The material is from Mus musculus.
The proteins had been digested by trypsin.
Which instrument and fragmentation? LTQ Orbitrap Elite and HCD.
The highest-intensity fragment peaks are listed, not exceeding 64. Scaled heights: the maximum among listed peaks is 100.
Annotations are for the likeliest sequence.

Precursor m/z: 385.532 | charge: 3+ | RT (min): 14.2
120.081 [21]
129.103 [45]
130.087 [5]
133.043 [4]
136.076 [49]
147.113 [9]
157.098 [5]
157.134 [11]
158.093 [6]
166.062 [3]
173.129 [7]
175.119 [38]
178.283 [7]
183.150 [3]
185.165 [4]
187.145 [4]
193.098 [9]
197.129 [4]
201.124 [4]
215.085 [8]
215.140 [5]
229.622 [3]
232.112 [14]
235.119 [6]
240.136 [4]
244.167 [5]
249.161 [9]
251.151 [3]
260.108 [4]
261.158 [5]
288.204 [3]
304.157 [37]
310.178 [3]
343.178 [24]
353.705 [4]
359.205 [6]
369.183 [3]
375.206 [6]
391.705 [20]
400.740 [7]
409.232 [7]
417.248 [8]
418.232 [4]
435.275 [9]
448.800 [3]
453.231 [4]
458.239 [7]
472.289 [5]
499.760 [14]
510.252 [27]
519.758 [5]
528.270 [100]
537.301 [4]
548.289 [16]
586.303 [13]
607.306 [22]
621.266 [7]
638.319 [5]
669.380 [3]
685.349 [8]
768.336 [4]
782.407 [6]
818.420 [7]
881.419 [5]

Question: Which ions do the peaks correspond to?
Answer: 133.043 is a1 | 158.093 is y1-NH3 | 175.119 is y1 | 232.112 is a2 | 260.108 is b2 | 304.157 is b5++ | 343.178 is y5++ | 391.705 is y6++ | 417.248 is y3 | 548.289 is y4 | 607.306 is b5 | 685.349 is y5 | 782.407 is y6

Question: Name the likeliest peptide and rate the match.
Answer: C[Carbamidomethyl]VLPHMIER
Estimated confidence: near certain

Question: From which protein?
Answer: Dehydrogenase/reductase SDR family member 7 (Dhrs7, Q9CXR1), residues 172 to 180.

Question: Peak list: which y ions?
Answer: y1, y3, y4, y5 and y6.

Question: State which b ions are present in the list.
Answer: b2 and b5.

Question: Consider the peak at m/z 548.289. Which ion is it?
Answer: The signal at m/z 548.289 is annotated y4: the last 4 residues (MIER), charge 1+.